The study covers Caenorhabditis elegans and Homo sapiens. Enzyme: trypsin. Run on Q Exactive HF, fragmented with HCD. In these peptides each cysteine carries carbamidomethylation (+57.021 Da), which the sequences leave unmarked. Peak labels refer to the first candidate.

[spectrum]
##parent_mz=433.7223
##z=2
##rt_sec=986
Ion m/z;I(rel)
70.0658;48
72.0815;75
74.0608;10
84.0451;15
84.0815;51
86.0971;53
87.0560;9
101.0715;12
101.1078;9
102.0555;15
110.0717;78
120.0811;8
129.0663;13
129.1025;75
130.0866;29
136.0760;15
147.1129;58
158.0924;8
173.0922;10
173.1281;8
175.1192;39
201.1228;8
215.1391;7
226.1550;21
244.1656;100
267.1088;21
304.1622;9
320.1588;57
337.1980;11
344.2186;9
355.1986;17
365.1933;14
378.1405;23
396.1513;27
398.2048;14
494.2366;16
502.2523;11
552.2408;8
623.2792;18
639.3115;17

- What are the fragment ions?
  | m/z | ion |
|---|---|
| 147.1129 | y1+ |
| 244.1656 | y2+ |
| 502.2523 | y4+ |
| 639.3115 | y5+ |
| 320.1588 | y5++ |
| 398.2048 | y7++ |
| 129.0663 | b2+ |
| 365.1933 | b4+ |
| 494.2366 | b5+ |
| 623.2792 | b6+ |
| 129.1025 | y1-H2O+ |
| 130.0866 | y1-NH3+ |
| 226.1550 | y2-H2O+ |
| 355.1986 | y3-H2O+ |
| 101.0715 | a2+ |
| 337.1980 | a4+ |
| 267.1088 | HE internal |
| 378.1405 | HEE-H2O internal |
| 396.1513 | HEE internal |
| 70.0658 | imm(P) |
| 72.0815 | imm(V) |
| 84.0451 | imm(E-H2O) |
| 84.0815 | imm(K-NH3) |
| 101.1078 | imm(K) |
| 102.0555 | imm(E) |
| 110.0717 | imm(H) |

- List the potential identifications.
  AGVHEEPK
Estimated confidence: 0.99

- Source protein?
  HIG1 domain-containing protein (CELE_M05D6.5, Q21524, Caenorhabditis elegans), residues 12 to 19.

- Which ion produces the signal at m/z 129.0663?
  The peak at m/z 129.0663 is the ion b2+, which here means the first 2 residues (AG), charge 1+.

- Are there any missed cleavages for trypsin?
  None were missed.

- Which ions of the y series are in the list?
  y1, y2, y4, y5 and y7.